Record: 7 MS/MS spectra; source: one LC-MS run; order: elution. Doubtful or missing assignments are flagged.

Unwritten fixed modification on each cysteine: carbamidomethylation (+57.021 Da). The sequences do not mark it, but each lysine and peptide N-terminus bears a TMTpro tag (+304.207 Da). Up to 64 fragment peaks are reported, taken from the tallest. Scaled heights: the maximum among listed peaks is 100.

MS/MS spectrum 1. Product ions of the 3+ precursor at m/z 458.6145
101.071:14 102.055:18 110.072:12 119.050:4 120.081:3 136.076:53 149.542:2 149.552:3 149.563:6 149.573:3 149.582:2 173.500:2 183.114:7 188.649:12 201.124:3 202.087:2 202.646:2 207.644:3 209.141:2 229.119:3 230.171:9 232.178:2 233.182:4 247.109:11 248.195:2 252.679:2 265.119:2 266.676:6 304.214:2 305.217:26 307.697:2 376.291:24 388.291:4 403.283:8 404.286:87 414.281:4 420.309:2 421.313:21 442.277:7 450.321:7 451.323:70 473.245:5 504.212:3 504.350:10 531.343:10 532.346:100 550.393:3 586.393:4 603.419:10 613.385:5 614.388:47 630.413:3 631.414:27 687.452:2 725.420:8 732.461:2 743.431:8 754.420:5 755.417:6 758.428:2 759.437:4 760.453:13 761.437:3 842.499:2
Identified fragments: nothing assigned
Candidates, best first: unassigned
Measured neutral mass: 1372.822 Da

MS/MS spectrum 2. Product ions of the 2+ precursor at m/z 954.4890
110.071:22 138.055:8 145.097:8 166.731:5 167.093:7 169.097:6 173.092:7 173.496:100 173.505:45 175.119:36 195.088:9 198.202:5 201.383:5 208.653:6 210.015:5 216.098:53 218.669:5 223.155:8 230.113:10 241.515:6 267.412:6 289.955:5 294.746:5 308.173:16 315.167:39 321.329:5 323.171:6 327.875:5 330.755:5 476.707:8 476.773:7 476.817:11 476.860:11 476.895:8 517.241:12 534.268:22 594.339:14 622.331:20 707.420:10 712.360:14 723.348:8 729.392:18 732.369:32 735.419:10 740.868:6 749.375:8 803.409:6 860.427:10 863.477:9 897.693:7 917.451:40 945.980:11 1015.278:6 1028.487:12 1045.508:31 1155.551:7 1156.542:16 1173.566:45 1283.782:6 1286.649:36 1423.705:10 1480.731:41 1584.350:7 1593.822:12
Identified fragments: nothing assigned
Candidates, best first: none found
Measured neutral mass: 1906.963 Da

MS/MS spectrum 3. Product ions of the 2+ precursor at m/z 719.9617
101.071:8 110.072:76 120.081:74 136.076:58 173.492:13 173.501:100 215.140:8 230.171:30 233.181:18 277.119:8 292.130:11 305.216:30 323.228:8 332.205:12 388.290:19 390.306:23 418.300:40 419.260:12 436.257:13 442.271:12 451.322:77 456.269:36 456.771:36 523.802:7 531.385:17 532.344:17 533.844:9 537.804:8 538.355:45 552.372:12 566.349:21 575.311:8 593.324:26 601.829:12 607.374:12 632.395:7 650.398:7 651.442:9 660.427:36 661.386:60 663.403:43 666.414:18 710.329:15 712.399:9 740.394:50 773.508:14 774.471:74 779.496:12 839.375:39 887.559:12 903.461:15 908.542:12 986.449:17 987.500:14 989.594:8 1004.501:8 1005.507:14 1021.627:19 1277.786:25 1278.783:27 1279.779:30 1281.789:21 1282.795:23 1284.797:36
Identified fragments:
| m/z | ion |
|---|---|
| 451.322 | y1 |
| 651.442 | y3 |
| 779.496 | y5 |
| 908.542 | y6 |
| 1021.627 | y7 |
| 418.300 | b1 |
| 531.385 | b2 |
| 660.427 | b3 |
| 390.306 | a1 |
| 305.216 | cleaved tag |
Candidates, best first:
1. LLEAGSLK (prob. 60%)
Measured neutral mass: 1437.909 Da

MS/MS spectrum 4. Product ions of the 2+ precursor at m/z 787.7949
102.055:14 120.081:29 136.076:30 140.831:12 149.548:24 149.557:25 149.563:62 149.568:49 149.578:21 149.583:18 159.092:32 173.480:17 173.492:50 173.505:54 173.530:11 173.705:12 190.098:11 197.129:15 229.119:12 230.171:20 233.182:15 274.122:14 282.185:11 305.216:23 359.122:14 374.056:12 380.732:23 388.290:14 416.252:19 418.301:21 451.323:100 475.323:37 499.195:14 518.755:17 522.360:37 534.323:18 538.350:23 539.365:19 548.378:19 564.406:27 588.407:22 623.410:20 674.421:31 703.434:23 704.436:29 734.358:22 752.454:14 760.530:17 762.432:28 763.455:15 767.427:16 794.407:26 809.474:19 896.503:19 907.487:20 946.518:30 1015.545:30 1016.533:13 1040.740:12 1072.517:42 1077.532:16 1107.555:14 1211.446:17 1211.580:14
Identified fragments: nothing assigned
Candidates, best first: no peptide assigned
Measured neutral mass: 1573.575 Da

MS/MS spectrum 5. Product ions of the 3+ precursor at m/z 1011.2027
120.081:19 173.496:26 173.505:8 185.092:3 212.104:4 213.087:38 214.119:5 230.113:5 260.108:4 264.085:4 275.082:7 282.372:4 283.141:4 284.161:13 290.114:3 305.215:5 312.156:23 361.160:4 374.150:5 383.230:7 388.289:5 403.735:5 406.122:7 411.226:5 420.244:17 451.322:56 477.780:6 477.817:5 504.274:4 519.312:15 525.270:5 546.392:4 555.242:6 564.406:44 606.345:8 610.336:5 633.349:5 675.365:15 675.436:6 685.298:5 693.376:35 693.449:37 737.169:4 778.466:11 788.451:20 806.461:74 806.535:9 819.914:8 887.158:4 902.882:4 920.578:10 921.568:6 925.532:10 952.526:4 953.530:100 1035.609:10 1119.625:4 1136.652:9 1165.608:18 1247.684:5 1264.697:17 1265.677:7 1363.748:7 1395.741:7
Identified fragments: nothing assigned
Candidates, best first: none found
Measured neutral mass: 3030.586 Da
Several fragments fit a peptide of similar m/z: DVSSLFPDVVNCMQTDNLELK (3+), giving y1 451.322, b2 519.312, y2 564.406, b3 606.345, b4 693.376, y3 693.449, b5 806.461, y4 806.535, y5 920.578, b6 953.530, y7 1136.652, b8 1165.608, b10 1363.748, y9 1395.741

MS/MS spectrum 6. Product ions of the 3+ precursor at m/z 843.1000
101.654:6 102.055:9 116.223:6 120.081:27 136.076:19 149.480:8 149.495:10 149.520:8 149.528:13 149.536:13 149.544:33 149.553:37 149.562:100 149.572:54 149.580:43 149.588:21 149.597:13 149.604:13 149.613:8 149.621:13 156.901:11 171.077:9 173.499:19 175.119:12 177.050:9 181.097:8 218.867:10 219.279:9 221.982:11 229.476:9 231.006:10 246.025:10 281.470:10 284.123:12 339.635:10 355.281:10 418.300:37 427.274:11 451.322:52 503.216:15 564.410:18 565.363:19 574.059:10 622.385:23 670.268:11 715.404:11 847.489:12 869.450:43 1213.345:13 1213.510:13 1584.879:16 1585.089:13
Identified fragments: nothing assigned
Candidates, best first: none found
Measured neutral mass: 2526.278 Da

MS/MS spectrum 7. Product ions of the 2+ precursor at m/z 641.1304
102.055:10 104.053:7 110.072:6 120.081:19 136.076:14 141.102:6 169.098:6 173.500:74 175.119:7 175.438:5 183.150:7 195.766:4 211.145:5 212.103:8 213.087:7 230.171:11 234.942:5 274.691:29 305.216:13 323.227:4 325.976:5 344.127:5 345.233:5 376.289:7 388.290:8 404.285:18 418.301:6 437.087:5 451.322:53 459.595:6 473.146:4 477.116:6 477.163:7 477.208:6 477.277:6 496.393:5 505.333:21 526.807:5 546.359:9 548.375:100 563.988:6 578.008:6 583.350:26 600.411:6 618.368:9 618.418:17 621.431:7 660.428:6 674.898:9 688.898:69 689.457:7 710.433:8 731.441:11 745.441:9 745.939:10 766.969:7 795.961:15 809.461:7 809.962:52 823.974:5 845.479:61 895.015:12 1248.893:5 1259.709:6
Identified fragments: nothing assigned
Candidates, best first: no reliable match
Measured neutral mass: 1280.246 Da

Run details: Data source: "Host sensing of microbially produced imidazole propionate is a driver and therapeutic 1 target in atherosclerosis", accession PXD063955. The sample was sourced from Mus musculus. Digestion: trypsin. Acquisition details: instrument Orbitrap Fusion, fragmentation HCD.